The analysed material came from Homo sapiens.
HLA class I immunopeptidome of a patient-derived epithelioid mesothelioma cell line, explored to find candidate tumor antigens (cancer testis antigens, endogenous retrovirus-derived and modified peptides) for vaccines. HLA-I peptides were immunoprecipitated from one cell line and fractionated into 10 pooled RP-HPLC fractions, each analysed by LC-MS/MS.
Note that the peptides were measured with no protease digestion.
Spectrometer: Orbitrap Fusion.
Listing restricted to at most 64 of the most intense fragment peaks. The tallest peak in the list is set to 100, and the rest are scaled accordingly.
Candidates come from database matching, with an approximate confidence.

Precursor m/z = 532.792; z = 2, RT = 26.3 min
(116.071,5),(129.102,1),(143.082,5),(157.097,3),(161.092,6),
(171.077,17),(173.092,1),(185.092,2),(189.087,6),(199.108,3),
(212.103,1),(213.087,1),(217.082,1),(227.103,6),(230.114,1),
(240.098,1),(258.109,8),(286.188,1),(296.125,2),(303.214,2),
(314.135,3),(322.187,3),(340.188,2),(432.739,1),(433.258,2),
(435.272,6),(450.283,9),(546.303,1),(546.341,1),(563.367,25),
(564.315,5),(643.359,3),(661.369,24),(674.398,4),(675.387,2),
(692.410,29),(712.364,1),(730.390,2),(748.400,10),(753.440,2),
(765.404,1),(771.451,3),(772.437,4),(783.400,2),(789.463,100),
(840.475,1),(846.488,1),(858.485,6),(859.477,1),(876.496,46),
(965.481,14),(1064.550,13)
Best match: STSPEIFRK
Match confidence: firm, 99%
Modified residues: none
Molecular formula: C47H77N13O15
Theoretical neutral mass: 1063.5662 Da
Explained intensity: 74%
Bond coverage: 6 of 8
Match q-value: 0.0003
Protein: La-related protein 6 (LARP6, Q9BRS8)
Protein positions: 407-415
Measured neutral mass: 1063.569 Da
Residues whose order the peaks leave open: S1-T2, R8-K9
Assigned peaks: 129.102 (y1-H2O), 157.097 (internal-SP-CO), 161.092 (a2), 171.077 (b2-H2O), 185.092 (internal-SP), 189.087 (b2), 199.108 (internal-PE-CO), 227.103 (internal-PE), 258.109 (b3-H2O), 286.188 (y2-NH3), 296.125 (internal-SPE-H2O), 303.214 (y2), 314.135 (internal-SPE), 340.188 (internal-PEI), 433.258 (y3-NH3), 450.283 (y3), 546.303 (internal-EIFR), 546.341 (y4-NH3), 563.367 (y4), 643.359 (internal-PEIFR), 674.398 (y5-H2O), 675.387 (y5-NH3), 692.410 (y5), 771.451 (y6-H2O), 772.437 (y6-NH3), 789.463 (y6), 858.485 (y7-H2O), 876.496 (y7)